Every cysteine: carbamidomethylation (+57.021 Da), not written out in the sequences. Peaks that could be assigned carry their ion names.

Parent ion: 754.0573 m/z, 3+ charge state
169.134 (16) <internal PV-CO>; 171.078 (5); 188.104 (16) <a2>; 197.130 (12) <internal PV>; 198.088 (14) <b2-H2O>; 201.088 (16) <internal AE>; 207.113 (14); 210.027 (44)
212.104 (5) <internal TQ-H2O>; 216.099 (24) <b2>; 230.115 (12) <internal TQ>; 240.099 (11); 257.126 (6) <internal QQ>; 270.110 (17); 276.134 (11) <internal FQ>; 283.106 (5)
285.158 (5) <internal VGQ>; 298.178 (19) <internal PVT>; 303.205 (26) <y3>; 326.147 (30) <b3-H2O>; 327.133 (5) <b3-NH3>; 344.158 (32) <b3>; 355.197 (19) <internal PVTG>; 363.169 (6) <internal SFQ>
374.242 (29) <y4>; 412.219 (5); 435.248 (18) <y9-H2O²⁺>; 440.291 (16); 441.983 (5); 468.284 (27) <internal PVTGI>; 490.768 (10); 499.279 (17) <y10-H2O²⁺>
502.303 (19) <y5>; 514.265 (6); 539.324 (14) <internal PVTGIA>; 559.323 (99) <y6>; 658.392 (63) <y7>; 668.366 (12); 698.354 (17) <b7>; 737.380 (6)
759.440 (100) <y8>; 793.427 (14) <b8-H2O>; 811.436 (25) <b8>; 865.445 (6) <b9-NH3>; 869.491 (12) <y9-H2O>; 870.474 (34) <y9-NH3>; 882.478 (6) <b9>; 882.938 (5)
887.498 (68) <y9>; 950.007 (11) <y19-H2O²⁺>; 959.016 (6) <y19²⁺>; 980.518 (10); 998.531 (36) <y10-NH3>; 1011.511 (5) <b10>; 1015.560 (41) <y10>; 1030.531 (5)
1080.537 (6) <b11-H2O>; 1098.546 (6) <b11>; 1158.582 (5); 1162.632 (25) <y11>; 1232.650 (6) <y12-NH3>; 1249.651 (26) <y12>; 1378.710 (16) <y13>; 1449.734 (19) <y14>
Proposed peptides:
1) NTQPVTGIAESFQQTVGQAGVK (prob. 99%)
Theoretical neutral mass: 2259.1495 Da
Precursor mass error: +0.2 ppm
Bonds covered: 15 of 21
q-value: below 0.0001

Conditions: Peptides were produced with trypsin as the protease. The measurements were made on Q Exactive.